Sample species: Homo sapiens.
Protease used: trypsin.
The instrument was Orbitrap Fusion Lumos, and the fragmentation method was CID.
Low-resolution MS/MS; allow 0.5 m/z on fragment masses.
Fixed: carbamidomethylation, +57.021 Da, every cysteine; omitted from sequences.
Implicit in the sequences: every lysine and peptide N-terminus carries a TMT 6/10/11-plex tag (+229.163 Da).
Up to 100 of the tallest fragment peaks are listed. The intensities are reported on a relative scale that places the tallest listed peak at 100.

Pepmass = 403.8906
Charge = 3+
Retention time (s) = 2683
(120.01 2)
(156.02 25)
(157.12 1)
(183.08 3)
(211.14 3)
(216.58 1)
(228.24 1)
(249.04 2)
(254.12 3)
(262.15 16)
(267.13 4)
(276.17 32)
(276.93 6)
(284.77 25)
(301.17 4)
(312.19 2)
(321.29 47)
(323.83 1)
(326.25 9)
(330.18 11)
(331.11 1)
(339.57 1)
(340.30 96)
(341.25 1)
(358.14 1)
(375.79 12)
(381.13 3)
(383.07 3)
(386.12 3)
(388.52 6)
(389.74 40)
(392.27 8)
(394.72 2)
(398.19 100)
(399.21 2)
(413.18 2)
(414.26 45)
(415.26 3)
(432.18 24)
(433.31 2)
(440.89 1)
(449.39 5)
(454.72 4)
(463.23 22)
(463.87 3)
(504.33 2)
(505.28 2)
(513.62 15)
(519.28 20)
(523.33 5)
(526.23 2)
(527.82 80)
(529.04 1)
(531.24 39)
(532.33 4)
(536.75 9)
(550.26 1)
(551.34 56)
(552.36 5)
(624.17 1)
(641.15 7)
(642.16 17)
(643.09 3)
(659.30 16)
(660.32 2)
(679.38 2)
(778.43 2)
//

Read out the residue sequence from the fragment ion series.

Neutral precursor mass: 1208.650 Da, from m/z 403.8906 at charge 3+.

Start at 19.018 (water plus a proton) and follow the y series from the C-terminus:
y1 156.02: +137.00 = H
y3 432.18: +276.16 = a gap (could be E + F, or E + M(+15.99), or L/I + Y, in either order)
y4 531.24: +99.06 = V
y5 659.30: +128.06 = Q
Interval from the last y ion to the full peptide (MH+): 550.36 = an open gap

b ions, from the N-terminus, starting at a proton (1.007):
b1 301.17: +300.16 = A with the terminal +229.16
b2 414.26: +113.09 = L/I
b3 551.34: +137.08 = H
b4 679.38: +128.04 = Q

Result: ALHQV{276.16}H, incomplete where a mass is shown. L is written for L/I.

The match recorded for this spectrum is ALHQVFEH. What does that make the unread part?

FE weighs 276.111, for the gap of 276.16.
Whole peptide: calculated 1208.650 Da, measured 1208.650.

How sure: confident
Fragment ions: 156.02 = y1, 432.18 = y3, 531.24 = y4, 659.30 = y5, 330.18 = y5++, 301.17 = b1, 414.26 = b2, 551.34 = b3, 276.17 = b3++, 679.38 = b4, 340.30 = b4++, 389.74 = b5++, 463.23 = b6++, 527.82 = b7++, 267.13 = y2-H2O, 321.29 = y5-H2O++, 523.33 = a3, 519.28 = b7-NH3++ or b7-H2O++, 398.19 = precursor-H2O+++, 415.26 = b2 13C, 433.31 = y3 13C, 532.33 = y4 13C, 552.36 = b3 13C, 660.32 = y5 13C